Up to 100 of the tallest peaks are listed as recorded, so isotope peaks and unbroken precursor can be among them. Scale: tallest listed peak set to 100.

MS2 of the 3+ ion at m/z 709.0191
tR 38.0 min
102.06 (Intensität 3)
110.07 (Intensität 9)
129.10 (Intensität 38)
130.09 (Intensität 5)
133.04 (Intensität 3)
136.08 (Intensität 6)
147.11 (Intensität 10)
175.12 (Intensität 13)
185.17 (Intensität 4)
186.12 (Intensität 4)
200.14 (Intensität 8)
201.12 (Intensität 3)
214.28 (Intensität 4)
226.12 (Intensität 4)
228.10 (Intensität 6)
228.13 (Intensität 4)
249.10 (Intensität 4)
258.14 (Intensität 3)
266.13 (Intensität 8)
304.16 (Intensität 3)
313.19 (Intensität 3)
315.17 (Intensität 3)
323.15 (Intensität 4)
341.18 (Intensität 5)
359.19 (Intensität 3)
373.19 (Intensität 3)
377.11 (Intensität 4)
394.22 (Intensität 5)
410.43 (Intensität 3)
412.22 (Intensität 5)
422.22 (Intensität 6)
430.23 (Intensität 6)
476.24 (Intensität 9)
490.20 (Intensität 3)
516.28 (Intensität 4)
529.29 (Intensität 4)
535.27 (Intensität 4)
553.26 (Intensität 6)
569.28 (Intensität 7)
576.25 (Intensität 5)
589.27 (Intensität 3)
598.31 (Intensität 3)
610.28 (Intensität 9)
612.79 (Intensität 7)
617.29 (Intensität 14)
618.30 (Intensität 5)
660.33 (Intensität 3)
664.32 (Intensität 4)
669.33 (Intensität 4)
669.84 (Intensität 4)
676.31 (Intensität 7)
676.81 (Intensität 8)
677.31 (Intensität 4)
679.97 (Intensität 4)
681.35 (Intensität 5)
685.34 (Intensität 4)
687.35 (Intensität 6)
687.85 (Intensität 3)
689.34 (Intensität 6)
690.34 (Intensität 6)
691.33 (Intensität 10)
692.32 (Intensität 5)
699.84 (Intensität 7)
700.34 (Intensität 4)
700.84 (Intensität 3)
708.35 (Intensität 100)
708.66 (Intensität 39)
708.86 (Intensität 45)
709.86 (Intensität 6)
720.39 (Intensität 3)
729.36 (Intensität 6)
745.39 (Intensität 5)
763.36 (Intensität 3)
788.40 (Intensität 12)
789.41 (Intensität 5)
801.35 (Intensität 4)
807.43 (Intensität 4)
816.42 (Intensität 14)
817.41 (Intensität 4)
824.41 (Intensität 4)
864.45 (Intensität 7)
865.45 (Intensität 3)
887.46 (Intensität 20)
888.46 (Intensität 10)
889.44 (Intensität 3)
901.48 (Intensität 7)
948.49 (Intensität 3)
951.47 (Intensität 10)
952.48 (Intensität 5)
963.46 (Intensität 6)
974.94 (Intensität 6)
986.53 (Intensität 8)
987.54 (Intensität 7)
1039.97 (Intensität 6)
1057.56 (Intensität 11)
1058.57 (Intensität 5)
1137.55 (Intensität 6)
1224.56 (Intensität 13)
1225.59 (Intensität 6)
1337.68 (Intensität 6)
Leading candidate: AKDTC[+57.0215]IVISGESGSGKTEASK
Confidence: 0.99
Other candidates: none
PTMs: carbamidomethylation on C5 | Chemical formula: C86H149N25O35S | Calculated monoisotopic mass: 2124.0369 Da | Precursor error: -0.7 ppm | Share of listed intensity explained: 29% | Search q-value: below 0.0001 | Source protein: Myosin ID (DPMN_061933, A0A9D4HHM2) | Location: 95-115 | Precursor neutral mass: 2124.035 Da
Peak labels: {"129.10": "y1-H2O", "1224.56": "y13", "788.40": "b7", "951.47": "y10", "147.11": "y1", "476.24": "y10²⁺", "200.14": "b2", "864.45": "y9", "901.48": "b8", "569.28": "y12²⁺", "612.79": "y13²⁺", "1337.68": "y14", "430.23": "int. KTEA", "689.34": "b6", "963.46": "y19²⁺", "1137.55": "y12", "576.25": "b5", "789.41": "b7 isotope", "130.09": "y1-NH3", "952.48": "y10 isotope", "377.11": "int. DTC[+57.0215]", "807.43": "y8", "669.33": "y14²⁺", "535.27": "y5", "315.17": "b3", "133.04": "imm. C(cam)", "865.45": "y9 isotope", "490.20": "int. DTC[+57.0215]I", "660.33": "y14-H2O²⁺", "373.19": "int. C[+57.0215]IV", "720.39": "y7", "258.14": "int. ISG", "102.06": "imm. E"}

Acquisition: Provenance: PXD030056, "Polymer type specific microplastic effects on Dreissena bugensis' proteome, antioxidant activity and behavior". organism=Dreissena rostriformis bugensis. Sample conditions: material: digestive gland. The digesting enzyme was trypsin. Source instrument: Q Exactive HF-X.